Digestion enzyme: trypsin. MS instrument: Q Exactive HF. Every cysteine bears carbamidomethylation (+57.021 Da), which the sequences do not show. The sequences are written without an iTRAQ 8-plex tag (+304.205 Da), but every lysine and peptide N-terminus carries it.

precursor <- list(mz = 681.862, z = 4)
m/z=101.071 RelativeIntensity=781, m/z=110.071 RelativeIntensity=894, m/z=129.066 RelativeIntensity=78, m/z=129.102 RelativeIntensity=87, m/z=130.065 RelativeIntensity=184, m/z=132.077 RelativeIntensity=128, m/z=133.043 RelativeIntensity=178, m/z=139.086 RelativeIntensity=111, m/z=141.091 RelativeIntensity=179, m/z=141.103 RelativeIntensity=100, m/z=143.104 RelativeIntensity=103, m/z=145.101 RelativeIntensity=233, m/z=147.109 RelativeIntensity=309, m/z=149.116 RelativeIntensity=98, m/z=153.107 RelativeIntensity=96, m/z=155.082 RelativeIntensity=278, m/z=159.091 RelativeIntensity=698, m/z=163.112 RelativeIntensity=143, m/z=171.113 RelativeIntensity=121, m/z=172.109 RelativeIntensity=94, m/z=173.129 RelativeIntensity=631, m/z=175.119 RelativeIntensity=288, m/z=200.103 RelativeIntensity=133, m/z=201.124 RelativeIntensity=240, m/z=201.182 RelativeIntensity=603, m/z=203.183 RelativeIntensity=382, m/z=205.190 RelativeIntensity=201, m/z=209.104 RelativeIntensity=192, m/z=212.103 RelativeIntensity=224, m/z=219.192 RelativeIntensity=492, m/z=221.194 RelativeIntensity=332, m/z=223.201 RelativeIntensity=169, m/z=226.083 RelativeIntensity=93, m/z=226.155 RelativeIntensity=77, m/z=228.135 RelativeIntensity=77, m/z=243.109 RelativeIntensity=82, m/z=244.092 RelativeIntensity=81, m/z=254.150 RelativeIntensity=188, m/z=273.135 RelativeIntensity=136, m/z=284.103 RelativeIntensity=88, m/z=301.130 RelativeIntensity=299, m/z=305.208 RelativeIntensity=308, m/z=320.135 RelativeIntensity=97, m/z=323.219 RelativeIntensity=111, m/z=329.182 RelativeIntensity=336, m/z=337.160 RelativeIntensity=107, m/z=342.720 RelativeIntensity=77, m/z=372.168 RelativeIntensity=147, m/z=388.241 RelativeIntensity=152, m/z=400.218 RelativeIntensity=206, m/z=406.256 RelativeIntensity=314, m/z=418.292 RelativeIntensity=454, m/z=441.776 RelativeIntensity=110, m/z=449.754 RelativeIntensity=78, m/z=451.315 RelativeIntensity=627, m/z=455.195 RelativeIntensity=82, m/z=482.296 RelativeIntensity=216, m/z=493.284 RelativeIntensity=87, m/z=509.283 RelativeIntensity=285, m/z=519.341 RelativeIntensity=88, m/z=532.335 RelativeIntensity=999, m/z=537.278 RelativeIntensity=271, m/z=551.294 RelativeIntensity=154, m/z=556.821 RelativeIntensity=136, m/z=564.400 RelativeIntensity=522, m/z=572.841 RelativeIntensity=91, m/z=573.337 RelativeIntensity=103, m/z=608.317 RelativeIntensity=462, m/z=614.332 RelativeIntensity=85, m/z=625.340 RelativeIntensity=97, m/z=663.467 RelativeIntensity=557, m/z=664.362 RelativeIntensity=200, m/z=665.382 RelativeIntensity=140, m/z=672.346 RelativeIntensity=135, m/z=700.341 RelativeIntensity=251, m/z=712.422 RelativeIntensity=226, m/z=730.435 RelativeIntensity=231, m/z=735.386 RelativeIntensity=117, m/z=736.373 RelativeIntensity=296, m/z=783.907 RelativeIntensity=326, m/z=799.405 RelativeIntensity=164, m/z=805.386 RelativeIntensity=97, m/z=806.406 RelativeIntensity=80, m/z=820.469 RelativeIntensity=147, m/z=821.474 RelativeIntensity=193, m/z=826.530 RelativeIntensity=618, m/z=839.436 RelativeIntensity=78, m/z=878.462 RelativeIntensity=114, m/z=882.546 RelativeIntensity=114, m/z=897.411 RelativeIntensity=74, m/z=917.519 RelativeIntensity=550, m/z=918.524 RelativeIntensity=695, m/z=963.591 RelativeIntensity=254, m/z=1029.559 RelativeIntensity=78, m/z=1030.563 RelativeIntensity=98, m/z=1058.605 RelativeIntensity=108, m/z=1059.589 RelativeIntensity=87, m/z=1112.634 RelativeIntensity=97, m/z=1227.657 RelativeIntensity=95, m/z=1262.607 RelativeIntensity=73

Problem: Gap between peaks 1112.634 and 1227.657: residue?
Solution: gap=115.023; residue=aspartate (D); residue mass=115.027

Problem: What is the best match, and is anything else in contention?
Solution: LNPTWNQPNQDTEAGFKR (very strong)

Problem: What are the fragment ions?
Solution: 101.071 Q immonium, 159.091 W immonium, 175.119 y1, 406.256 y4++, 418.292 b1, 441.776 y5++, 532.335 b2, 556.821 y7++, 614.332 y8++, 712.422 b4-H2O, 730.435 b4, 735.386 y10++, 783.907 y11++, 839.436 y12-NH3++, 882.546 y5, 1030.563 b6, 1112.634 y7, 1227.657 y8
Further peaks fit a co-eluting peptide: TSDQCTQPGVIFQTR (3+), giving 551.294 y4, 608.317 b3, 736.373 b4, 820.469 y7, 917.519 y8